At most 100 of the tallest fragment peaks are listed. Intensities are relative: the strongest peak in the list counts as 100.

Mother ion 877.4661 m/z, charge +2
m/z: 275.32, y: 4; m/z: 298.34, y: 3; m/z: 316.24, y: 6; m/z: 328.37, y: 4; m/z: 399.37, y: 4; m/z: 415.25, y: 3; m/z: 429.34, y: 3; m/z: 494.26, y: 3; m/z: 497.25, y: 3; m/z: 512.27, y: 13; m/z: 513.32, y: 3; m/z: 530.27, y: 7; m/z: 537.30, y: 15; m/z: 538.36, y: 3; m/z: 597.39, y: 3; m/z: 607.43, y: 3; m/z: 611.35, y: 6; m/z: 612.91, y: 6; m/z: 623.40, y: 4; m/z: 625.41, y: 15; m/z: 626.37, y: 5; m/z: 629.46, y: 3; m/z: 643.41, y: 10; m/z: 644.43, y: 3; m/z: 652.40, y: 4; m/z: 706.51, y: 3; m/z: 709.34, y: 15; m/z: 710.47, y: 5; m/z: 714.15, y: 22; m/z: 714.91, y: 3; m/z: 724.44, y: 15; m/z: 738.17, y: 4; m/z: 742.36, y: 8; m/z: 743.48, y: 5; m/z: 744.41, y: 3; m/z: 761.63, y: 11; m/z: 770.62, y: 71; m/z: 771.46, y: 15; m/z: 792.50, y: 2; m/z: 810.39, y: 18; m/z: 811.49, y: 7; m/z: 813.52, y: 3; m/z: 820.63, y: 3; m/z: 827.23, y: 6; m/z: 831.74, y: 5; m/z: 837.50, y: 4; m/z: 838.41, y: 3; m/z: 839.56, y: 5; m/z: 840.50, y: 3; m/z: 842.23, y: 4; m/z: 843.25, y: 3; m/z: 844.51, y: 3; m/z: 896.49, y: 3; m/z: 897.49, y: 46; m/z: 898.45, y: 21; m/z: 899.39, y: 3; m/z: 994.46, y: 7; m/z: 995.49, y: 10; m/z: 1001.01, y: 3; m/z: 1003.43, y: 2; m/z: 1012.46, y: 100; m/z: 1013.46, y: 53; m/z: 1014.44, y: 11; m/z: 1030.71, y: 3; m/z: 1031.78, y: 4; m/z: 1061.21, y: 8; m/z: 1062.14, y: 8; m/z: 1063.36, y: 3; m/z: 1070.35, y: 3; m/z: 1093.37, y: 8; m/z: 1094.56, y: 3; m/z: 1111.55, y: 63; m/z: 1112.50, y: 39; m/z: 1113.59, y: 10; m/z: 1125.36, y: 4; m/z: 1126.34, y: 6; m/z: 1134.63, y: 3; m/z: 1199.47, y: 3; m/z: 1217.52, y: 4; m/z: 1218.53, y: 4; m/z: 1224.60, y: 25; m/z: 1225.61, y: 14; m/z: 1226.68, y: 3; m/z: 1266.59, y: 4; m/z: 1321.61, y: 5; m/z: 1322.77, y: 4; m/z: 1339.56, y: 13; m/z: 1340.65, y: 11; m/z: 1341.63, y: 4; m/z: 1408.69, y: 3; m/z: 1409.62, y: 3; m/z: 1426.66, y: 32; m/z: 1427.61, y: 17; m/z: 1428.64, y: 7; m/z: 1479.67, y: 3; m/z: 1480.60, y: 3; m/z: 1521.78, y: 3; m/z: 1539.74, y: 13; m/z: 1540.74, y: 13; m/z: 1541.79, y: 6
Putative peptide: TILSDLVDSTGDYVKK
Confidence: 0.99
Other possibilities: nothing close
Theoretical neutral mass: 1752.9145 Da
Bond coverage: 12 of 15
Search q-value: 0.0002
Observed mass: 1752.918 Da
Residues whose order the peaks leave open: T1-I2, Y13-V14
Ion assignments: 415.25 b4; 512.27 b5-H2O; 513.32 b5-H2O isotope; 530.27 b5; 537.30 y4; 538.36 y4 isotope; 625.41 b6-H2O; 626.37 b6-H2O isotope; 643.41 b6; 644.43 b6 isotope; 652.40 y5; 709.34 y6; 710.47 y6 isotope; 714.15 y13++; 724.44 b7-H2O; 742.36 b7; 743.48 b7 isotope; 770.62 y14++; 810.39 y7; 811.49 y7 isotope; 897.49 y8; 898.45 y8 isotope; 994.46 y9-H2O; 995.49 y9-NH3; 1012.46 y9; 1013.46 y9 isotope; 1111.55 y10; 1112.50 y10 isotope; 1199.47 b12-H2O; 1217.52 b12; 1218.53 b12 isotope; 1224.60 y11; 1225.61 y11 isotope; 1321.61 y12-H2O; 1322.77 y12-H2O isotope; 1339.56 y12; 1340.65 y12 isotope; 1408.69 y13-H2O; 1426.66 y13; 1427.61 y13 isotope; 1479.67 b14; 1480.60 b14 isotope; 1521.78 y14-H2O; 1539.74 y14; 1540.74 y14 isotope

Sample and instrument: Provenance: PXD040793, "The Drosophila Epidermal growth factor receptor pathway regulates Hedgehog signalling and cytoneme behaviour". Biological source: Drosophila melanogaster. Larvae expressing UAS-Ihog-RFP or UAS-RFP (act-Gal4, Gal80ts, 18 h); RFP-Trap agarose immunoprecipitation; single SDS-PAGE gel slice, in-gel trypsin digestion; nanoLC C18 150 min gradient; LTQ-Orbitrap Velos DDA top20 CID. Sample conditions: material: whole larvae; genotype: act-Gal4, Gal80ts > UAS-Ihog-RFP; treatment: RFP-Trap pull-down of Ihog-RFP; time: 18 h transgene expression; extract: RFP-Trap immunoprecipitate. Enzyme: trypsin. Peptides were fragmented with CID and the spectra were recorded on LTQ Orbitrap Velos. Expect fragment mass errors of up to 0.5 m/z.